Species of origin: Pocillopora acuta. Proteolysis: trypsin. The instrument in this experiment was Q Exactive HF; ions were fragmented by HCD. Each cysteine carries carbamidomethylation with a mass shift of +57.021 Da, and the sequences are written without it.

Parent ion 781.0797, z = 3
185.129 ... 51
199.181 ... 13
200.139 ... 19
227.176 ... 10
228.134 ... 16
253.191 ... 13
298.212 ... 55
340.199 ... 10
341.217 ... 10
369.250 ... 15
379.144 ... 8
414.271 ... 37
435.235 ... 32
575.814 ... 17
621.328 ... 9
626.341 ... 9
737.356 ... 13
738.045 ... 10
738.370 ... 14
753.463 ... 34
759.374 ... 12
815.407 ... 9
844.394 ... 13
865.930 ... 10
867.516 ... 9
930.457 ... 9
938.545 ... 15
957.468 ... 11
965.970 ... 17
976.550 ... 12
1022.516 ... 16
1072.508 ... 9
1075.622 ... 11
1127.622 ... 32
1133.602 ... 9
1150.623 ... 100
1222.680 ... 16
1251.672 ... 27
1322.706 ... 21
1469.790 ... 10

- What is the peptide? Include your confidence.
  1. LAILAETCFATPDANPNKPGLK (0.99)

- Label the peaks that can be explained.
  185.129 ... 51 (b2+)
199.181 ... 13 (internal IL-CO)
200.139 ... 19 (unknown)
227.176 ... 10 (internal IL)
228.134 ... 16 (unknown)
253.191 ... 13 (unknown)
298.212 ... 55 (b3+)
340.199 ... 10 (internal PNK)
341.217 ... 10 (unknown)
369.250 ... 15 (internal AILA)
379.144 ... 8 (internal CFA)
414.271 ... 37 (y4+)
435.235 ... 32 (unknown)
575.814 ... 17 (y11++)
621.328 ... 9 (unknown)
626.341 ... 9 (y12++)
737.356 ... 13 (unknown)
738.045 ... 10 (unknown)
738.370 ... 14 (unknown)
753.463 ... 34 (y7+)
759.374 ... 12 (unknown)
815.407 ... 9 (y15++)
844.394 ... 13 (unknown)
865.930 ... 10 (y16++)
867.516 ... 9 (unknown)
930.457 ... 9 (y17++)
938.545 ... 15 (y9+)
957.468 ... 11 (y18-NH3++)
965.970 ... 17 (y18++)
976.550 ... 12 (unknown)
1022.516 ... 16 (y19++)
1072.508 ... 9 (unknown)
1075.622 ... 11 (unknown)
1127.622 ... 32 (unknown)
1133.602 ... 9 (y11-NH3+)
1150.623 ... 100 (y11+)
1222.680 ... 16 (unknown)
1251.672 ... 27 (y12+)
1322.706 ... 21 (y13+)
1469.790 ... 10 (y14+)
Probably co-isolated: NILFVINKPDVYK/2 at m/z 781.95, with b2+ 228.134, b3+ 341.217, y5+ 621.328, y8+ 976.550, y9+ 1075.622, y10+ 1222.680